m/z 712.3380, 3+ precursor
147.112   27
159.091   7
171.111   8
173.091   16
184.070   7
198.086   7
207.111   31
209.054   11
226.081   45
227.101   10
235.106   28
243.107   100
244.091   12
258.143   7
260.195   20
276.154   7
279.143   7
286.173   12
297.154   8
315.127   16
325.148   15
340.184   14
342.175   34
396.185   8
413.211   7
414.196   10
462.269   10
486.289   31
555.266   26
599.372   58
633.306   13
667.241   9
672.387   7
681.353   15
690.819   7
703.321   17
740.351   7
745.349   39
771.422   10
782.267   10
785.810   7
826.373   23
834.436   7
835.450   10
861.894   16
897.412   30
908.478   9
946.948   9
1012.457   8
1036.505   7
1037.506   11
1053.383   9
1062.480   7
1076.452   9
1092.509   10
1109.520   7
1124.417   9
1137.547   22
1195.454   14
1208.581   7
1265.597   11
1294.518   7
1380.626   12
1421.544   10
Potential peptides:
1. NQVAAGDVDGAGGDHGDPEIIK 0.99
Modified residues: none
Chemical formula: C88H139N27O35
Theoretical neutral mass: 2133.9927 Da
Explained intensity: 55%
Cleavages seen: 14 of 21
Assignments: 243.11 b2, 599.37 y5, 226.08 b2-NH3, 342.18 b3, 897.41 y19++, 147.11 y1, 826.37 y17++, 1137.55 y11, 260.20 y2, 861.89 y18++, 315.13 internal-AAGD, 325.15 b3-NH3, 340.18 internal-PEI, 633.31 y13++, 1380.63 y14, 244.09 internal-AGD, 1265.60 y13, 227.10 internal-PE, 771.42 y7, 946.95 y20++, 908.48 y8, 171.11 internal-VA, 396.19 b4-NH3, 690.82 y14++, 740.35 y15++, 413.21 b4, 1208.58 y12

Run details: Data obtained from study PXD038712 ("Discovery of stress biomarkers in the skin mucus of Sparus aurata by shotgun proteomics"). The sample comes from Sparus aurata. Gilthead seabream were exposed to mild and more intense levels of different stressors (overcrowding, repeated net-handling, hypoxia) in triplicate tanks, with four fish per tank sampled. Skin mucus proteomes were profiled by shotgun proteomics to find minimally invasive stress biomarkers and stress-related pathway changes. The peptides result from digestion with trypsin. Spectrometer: Q Exactive.